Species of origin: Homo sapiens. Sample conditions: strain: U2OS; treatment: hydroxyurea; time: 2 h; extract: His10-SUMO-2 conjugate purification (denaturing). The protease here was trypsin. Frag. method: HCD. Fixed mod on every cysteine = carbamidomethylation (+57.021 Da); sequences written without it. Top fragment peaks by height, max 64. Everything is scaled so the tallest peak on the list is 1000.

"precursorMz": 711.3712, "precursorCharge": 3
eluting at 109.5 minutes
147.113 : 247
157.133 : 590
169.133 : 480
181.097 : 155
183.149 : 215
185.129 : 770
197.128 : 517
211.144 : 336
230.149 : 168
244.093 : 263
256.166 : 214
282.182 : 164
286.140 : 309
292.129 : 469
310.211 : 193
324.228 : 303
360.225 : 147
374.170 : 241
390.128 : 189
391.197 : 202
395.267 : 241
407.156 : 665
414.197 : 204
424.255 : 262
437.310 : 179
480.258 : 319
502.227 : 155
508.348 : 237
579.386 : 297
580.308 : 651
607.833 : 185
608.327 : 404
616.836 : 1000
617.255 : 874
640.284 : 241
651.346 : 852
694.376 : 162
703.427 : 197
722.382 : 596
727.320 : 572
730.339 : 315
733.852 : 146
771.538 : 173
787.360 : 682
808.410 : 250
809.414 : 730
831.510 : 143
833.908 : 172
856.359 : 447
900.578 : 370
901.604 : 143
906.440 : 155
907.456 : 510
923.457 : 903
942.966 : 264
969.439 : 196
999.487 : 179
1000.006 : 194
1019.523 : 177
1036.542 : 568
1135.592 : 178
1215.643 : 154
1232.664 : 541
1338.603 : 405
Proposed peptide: (pyro)-QVYQDLGIPVLNSAAGYNVK
Confidence: almost certain, 99%
Elemental formula: C97H150N24O30; Theoretical neutral mass: 2131.0950 Da; Precursor mass error: -1.5 ppm; Share of listed intensity explained: 60%; Protein match: AT-rich interactive domain-containing protein 4B (ARID4B, Q4LE39); Position in protein: 364-383; Measured neutral mass: 2131.092 Da; Stretches of unproven order: Q1-Y3, P9-V10, G16-Y17, N18-V19
Assignments:
y(1) 147.11
internal PV-CO 169.13
internal IP-CO 183.15
internal PV 197.13
internal IP 211.14
internal QD 244.09
internal DLG 286.14
internal YQ 292.13
internal IPV 310.21
y(3) 360.23
b(3) 374.17
internal VYQ 391.20
internal YQD 407.16
internal QDLG 414.20
internal PVLN 424.26
b(4) 502.23
y(5) 580.31
y(12)-H2O²⁺ 607.83
y(12)-NH3²⁺ 608.33
y(12)²⁺ 616.84
b(5) 617.26
y(6) 651.35
y(7) 722.38
b(6) 730.34
b(7) 787.36
y(8) 809.41
y(9) 923.46
y(10)-NH3 1019.52
y(10) 1036.54
y(12)-NH3 1215.64
y(12) 1232.66